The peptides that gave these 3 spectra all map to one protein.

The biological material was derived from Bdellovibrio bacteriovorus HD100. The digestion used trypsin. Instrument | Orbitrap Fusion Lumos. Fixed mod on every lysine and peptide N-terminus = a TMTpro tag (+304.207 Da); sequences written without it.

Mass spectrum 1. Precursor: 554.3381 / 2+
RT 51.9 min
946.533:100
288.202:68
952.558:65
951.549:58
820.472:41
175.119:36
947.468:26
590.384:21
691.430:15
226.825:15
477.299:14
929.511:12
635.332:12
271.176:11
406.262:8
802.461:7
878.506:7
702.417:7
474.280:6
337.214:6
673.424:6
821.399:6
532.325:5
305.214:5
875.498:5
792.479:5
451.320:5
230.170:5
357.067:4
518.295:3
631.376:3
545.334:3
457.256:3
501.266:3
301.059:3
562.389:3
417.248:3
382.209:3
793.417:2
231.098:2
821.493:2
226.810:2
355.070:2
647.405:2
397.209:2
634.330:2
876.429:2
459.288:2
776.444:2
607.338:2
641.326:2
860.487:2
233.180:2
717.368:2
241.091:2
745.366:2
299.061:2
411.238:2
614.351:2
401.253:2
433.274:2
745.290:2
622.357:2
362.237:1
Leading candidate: TALTEIR, 0.90; alternatively TAITELR, 0.10
Marked peaks under the best match: y1 (175.119); y2-NH3 (271.176); y2 (288.202); cleaved tag (305.214); b1 (406.262); y3 (417.248); b2-H2O (459.288); b2 (477.299); y4-NH3 (501.266); y4 (518.295); prec-H2O^2 (545.334); a3 (562.389); b3 (590.384); y5-NH3 (614.351); y5 (631.376); b4-H2O (673.424); b4 (691.430); y6 (702.417); a5 (792.479); b5-H2O (802.461); b5 (820.472)

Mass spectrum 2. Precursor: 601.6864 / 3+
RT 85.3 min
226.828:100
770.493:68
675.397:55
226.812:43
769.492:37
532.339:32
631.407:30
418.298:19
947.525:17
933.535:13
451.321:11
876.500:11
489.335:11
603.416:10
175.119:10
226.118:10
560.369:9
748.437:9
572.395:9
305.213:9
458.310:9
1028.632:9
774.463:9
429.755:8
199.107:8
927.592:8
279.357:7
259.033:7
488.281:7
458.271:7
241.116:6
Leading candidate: LNVPQAQFLAELR, 0.99
Marked peaks: y1 (175.119); cleaved tag (305.213); b1 (418.298); y4 (488.281); b2 (532.339); a3 (603.416); b3 (631.407); y6 (748.437); y7 (876.500); y8 (947.525)

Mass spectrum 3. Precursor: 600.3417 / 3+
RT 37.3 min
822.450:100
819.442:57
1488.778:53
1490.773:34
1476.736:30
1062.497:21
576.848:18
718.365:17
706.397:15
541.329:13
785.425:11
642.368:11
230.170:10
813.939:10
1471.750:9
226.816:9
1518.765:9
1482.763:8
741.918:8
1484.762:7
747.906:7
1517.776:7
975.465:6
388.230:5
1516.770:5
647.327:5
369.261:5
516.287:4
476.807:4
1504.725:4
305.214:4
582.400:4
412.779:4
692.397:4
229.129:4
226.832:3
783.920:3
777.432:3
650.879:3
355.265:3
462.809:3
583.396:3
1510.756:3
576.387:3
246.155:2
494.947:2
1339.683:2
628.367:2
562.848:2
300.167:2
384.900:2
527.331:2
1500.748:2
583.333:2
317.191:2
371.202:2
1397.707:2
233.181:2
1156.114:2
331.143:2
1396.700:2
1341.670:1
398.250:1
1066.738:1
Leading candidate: KSQEAMQAAAR, 0.99
Marked peaks: y2-NH3 (229.129); y2 (246.155); y3-NH3 (300.167); cleaved tag (305.214); y3 (317.191); internal AMQ (331.143); b1^2 (369.261); y4-NH3 (371.202); y4 (388.230); b2^2 (412.779); b3^2 (476.807); y5 (516.287); b4^2 (541.329); b5^2 (576.848); b6^2 (642.368); y6 (647.327); b7^2 (706.397); y7 (718.365); b8^2 (741.918); b9^2 (777.432); y9 (975.465); y10 (1062.497)

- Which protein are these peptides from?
  Chaperone protein ClpB (clpB, Q6MIV0).

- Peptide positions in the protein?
  KSQEAMQAAAR (4-14), LNVPQAQFLAELR (48-60), TALTEIR (134-140).

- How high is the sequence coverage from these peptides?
  They cover 4% of the protein, 31 of its 855 residues.